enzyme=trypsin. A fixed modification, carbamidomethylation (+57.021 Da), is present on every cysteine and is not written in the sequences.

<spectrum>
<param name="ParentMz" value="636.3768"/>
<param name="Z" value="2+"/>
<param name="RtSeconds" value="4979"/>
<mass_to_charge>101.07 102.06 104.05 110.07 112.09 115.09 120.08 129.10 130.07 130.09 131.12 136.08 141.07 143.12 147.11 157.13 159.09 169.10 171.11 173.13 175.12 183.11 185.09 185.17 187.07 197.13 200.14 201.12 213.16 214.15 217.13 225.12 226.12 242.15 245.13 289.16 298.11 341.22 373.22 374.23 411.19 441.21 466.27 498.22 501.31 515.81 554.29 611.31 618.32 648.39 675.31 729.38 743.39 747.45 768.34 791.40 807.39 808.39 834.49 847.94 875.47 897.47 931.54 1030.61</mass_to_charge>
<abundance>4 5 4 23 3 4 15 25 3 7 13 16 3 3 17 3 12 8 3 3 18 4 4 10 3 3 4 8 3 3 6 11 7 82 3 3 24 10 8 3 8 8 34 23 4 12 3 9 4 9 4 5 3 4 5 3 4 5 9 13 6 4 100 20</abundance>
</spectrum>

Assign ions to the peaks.
y1 (175.12), y3 (373.22), y4 (501.31), y5 (648.39), y6 (747.45), y6(2+) (374.23), y7 (834.49), y8 (931.54), y8(2+) (466.27), y9 (1030.61), y9(2+) (515.81), b2 (242.15), b3 (341.22), b2-NH3 (225.12), a2 (214.15), internal PS (185.09), internal VP (197.13), imm Q (101.07), imm R-NH3 (112.09), imm F (120.08)

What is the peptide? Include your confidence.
{"LQVPSVFKPTR": 0.99}

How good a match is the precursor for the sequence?
Calc. m/z 636.3772, error -0.6 ppm.

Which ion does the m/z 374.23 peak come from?
mz=374.23; ion=y6(2+); description=the last 6 residues (VFKPTR), charge 2+

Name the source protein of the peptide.
Sodium-driven chloride bicarbonate exchanger (Slc4a10, Q5DTL9), residues 786 to 796.